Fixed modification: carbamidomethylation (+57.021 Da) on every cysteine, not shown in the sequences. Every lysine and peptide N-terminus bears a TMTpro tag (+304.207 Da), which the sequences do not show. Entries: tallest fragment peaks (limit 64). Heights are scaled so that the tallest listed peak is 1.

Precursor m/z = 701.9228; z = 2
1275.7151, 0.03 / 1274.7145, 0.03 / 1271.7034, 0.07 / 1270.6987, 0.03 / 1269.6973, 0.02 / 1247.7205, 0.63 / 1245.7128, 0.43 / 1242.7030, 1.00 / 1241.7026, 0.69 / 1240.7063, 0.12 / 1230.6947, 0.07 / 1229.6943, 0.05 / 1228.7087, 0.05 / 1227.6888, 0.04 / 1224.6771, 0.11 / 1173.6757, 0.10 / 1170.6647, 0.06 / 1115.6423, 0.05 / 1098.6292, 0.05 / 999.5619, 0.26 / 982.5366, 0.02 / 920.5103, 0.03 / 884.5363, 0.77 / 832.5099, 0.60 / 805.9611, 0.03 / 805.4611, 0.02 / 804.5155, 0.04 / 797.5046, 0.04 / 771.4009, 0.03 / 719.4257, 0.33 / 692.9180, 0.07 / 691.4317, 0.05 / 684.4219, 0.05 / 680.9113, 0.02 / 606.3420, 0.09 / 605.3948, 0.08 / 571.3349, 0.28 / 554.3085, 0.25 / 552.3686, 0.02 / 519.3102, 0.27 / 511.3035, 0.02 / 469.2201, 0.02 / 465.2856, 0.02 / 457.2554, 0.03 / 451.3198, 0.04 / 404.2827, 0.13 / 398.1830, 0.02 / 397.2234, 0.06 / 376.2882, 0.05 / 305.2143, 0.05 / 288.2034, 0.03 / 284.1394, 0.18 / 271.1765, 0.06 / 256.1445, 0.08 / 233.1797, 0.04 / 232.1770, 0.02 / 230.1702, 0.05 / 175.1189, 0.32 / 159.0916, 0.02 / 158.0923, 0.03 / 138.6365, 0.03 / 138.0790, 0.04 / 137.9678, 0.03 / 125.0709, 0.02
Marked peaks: y7 = 884.5363 | b5 = 832.5099 | b4 = 719.4257 | y1 = 175.1189 | y4 = 571.3349 | b2 = 519.3102 | y8 = 999.5619 | y4-NH3 = 554.3085 | internal-PW = 284.1394 | b1 = 404.2827 | b3 = 606.3420 | internal-PW-CO = 256.1445 | precursor-H2O++ = 692.9180 | internal-IPW = 397.2234 | y2-NH3 = 271.1765 | b7 = 1115.6423 | a1 = 376.2882 | whole tag = 305.2143 | y5 = 684.4219 | a4 = 691.4317 | y6 = 797.5046 | a5 = 804.5155 | y1-NH3 = 158.0923 | y3-NH3 = 457.2554 | y2 = 288.2034 | imm(W) = 159.0916 | y8-NH3 = 982.5366
First choice: VDSLIPWIR
Certainty: very strong
Share of listed intensity explained: 50%
Cleavages seen: 7 of 8
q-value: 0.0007
Protein's organism: Mus musculus
Precursor neutral mass: 1401.831 Da
Stretches of unproven order: P6-W7

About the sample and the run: The biological material was derived from Mus musculus. Sample details: extract: streptavidin-enriched biotinylated proteins; fraction: fraction 11. The protein sample was treated with trypsin for digestion. The method of fragmentation was HCD.